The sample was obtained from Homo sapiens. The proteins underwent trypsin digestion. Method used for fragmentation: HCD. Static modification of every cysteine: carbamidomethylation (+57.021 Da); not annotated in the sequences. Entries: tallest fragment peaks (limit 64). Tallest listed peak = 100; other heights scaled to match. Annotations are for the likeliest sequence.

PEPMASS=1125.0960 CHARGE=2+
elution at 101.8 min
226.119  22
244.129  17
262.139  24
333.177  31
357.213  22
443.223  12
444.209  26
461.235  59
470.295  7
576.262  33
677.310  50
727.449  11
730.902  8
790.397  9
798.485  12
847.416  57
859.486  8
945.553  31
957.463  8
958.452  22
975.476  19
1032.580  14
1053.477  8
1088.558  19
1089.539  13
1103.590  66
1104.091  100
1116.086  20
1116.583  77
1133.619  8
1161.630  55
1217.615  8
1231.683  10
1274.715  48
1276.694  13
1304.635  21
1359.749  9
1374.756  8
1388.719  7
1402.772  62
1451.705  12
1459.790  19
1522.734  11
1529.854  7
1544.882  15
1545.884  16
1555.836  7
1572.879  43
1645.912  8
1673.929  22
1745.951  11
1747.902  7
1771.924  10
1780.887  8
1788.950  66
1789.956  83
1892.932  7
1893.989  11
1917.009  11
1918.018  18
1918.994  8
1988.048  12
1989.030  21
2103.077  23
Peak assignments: b2-H2O 226.12; b2 244.13; y2 262.14; y3 333.18; b3 357.21; y4-H2O 443.22; y4-NH3 444.21; y4 461.24; b4 470.30; y5 576.26; y6 677.31; b6 727.45; y7 790.40; b7 798.49; y8 847.42; b8 945.55; y9-H2O 957.46; y9-NH3 958.45; y9 975.48; b9 1032.58; y10 1088.56; p-H2O^2 1116.09; p-NH3^2 1116.58; b10 1161.63; y11 1217.62; b11 1274.72; y12 1304.64; b12 1402.77; y13 1451.71; b13 1459.79; y14 1522.73; a14 1544.88; a14 iso1 1545.88; b14-NH3 1555.84; b14 1572.88; b15 1673.93; b16-NH3 1771.92; b16 1788.95; b16 iso1 1789.96; b17 1917.01; b17 iso1 1918.02; b18 1988.05; y18-NH3 1989.03; b19 2103.08
Match: [+43.0058]-SLILTRAFSEIQGLTDQADK - firm
Chemical formula: C97H161N27O34
Theoretical neutral mass: 2248.1699 Da
Observed mass: 2248.177 Da
Order taken from the database: S1-L2, T5-R6